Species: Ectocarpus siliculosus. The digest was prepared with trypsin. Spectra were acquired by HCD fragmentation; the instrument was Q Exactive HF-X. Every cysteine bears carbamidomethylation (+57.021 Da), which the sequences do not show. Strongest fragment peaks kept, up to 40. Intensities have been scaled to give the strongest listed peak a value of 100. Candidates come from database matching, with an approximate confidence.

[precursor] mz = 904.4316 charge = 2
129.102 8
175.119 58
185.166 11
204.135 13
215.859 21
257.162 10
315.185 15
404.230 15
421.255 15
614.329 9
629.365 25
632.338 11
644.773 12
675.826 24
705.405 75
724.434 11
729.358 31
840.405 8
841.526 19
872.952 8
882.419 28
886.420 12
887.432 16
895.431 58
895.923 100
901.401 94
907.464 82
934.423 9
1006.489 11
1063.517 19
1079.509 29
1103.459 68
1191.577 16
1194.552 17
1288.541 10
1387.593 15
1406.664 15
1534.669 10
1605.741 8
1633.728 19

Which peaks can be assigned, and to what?
175.119 y1, 421.255 y3, 705.405 y6, 907.464 y8, 1079.509 y10, 1194.552 y11, 675.826 y12++, 614.329 b5, 729.358 b6, 901.401 b8, 1103.459 b10, 1288.541 b12, 644.773 b12++, 1387.593 b13, 1534.669 b14, 1633.728 b15, 257.162 y2-NH3, 404.230 y3-NH3, 1605.741 a15, 895.431 precursor-H2O++, 895.923 precursor-NH3++

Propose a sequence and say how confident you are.
- ITNERDGDSDNAVFVR - 99%

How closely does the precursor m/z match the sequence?
The error is -0.6 ppm relative to the theoretical m/z of 904.4321.

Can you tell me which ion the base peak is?
The ion precursor-NH3++ gives the peak at m/z 895.923; it corresponds to the whole peptide after loss of ammonia.

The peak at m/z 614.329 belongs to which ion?
The m/z 614.329 peak is b5, meaning the first 5 residues (ITNER), charge 1+.

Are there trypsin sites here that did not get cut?
The enzyme failed to cut after R5, giving a count of 1.